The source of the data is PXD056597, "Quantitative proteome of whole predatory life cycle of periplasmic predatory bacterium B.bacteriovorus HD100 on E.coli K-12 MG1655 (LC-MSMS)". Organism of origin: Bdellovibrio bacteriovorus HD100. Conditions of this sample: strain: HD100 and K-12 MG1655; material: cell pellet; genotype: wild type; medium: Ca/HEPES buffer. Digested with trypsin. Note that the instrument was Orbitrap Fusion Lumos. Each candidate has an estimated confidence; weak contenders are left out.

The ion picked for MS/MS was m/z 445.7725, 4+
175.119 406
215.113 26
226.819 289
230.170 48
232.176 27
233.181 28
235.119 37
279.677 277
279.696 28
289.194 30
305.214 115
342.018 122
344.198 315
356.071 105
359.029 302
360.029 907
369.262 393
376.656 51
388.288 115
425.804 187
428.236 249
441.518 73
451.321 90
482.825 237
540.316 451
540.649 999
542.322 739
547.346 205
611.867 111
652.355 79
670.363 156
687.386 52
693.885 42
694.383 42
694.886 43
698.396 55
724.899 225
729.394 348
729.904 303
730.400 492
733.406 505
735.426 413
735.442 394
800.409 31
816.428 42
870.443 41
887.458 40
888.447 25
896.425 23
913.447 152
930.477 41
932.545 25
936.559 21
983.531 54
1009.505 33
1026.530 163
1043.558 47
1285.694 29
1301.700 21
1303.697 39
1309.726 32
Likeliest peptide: (+304.21)-K(+304.21)LNEELNRR
Certainty: high
Formula: C64[13C]14H136N20[15N]4O22
Calculated monoisotopic mass: 1779.0612 Da
Share of listed intensity explained: 29%
Bond coverage: 6 of 8
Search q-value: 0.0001
Protein's organism: Bdellovibrio bacteriovorus
Explained peaks: y1+ (175.119), y4++ (279.677), y5+ (687.386), y5++ (344.198), y6+ (816.428), y7+ (930.477), y8+ (1043.558), b1++ (369.262), b2++ (425.804), b3++ (482.825), b4++ (547.346), b5++ (611.867), y3-NH3+ (428.236), y5-NH3+ (670.363), y7-NH3+ (913.447), y8-NH3+ (1026.530), precursor-NH3++++ (441.518), intact tag (305.214)